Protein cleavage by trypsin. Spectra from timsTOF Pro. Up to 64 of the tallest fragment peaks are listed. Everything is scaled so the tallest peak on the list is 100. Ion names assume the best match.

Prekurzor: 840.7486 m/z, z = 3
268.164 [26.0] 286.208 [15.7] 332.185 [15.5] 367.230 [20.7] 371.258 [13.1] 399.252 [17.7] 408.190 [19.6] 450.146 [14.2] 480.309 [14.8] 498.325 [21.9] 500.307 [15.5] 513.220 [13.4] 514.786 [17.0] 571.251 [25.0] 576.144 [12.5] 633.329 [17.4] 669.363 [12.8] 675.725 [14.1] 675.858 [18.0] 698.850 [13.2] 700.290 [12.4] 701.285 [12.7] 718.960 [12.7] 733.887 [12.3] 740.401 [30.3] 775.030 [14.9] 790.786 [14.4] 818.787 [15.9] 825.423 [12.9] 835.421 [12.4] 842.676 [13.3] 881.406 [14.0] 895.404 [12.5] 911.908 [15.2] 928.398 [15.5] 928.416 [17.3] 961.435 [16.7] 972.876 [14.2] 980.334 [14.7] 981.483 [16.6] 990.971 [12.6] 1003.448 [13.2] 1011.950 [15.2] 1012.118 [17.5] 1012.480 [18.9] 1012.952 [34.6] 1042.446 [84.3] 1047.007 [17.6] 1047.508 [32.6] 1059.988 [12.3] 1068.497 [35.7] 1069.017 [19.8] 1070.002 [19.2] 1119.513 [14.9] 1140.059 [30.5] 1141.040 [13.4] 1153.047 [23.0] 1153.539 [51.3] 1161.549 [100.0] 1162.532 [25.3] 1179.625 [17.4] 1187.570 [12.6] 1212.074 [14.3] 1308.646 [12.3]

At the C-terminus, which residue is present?
It is lysine (K).

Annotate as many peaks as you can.
b(3)-H2O: 268.164
b(4)-H2O: 367.230
y(3): 408.190
b(5)-H2O: 480.309
b(5): 498.325
y(8)-NH3^2: 513.220
y(4): 571.251
y(5): 700.290
b(15)^2: 825.423
y(14)^2: 911.908
y(7): 928.416
y(15)^2: 961.435
y(16)-NH3^2: 1003.448
y(16)^2: 1011.950
y(8): 1042.446
y(17)-NH3^2: 1059.988
y(17)^2: 1068.497
y(19)-NH3^2: 1153.047
y(19)-NH3^2 M+1: 1153.539
y(19)^2: 1161.549
b(11): 1179.625
b(20)^2: 1187.570

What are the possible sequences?
VVSVLTVTHQDWLNGK(carb)EYTC(cam)K 90%

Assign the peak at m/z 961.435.
The signal at m/z 961.435 is annotated y(15)^2: the last 15 residues (VTHQDWLNGKEYTCK), charge 2+.